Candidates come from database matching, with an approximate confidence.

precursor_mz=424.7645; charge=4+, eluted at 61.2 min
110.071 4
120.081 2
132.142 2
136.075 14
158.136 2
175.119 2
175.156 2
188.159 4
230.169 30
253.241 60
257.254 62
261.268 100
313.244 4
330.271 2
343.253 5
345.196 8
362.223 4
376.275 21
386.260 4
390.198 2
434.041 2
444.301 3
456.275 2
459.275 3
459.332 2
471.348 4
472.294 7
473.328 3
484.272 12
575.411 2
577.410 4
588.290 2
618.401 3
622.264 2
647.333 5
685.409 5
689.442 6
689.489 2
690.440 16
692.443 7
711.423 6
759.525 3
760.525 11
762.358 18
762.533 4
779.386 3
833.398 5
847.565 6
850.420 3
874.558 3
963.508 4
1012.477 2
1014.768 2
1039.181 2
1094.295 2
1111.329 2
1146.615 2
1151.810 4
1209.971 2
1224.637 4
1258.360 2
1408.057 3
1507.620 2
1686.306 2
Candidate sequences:
1) (tmt)-DRYDAIK(tmt)K(tmt), 99%
Modified residues: a TMT 6/10/11-plex tag on the N-terminus, a TMT 6/10/11-plex tag on K7 and a TMT 6/10/11-plex tag on K8; Molecular formula: C68[13C]12H133N16[15N]3O20; Calculated mass: 1695.0288 Da; Matched intensity: 24%; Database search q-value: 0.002; Precursor neutral mass: 1695.029 Da; Order not fixed by the main ion series: R2-D4
Peak assignments: y1 376.275; y4^2 459.332; b1 345.196; b4 779.386; b4^2 390.198; b5 850.420; b6 963.508; b2-NH3 484.272; b3-NH3 647.333; b4-NH3 762.358; b5-NH3 833.398; immonium Y 136.075; cleaved tag 230.169

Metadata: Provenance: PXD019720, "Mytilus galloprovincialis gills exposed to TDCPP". Sample organism: Mytilus galloprovincialis. Sample details: run type: fraction series; material: gills; mixed conditions: control, solvent control (acetone) and TDCPP 10 µg/L at 7 and 28 days; extract: high pH reversed-phase peptide fraction; fraction: fraction 5. Peptides were produced with trypsin as the protease. Spectra were acquired on LTQ Orbitrap Elite.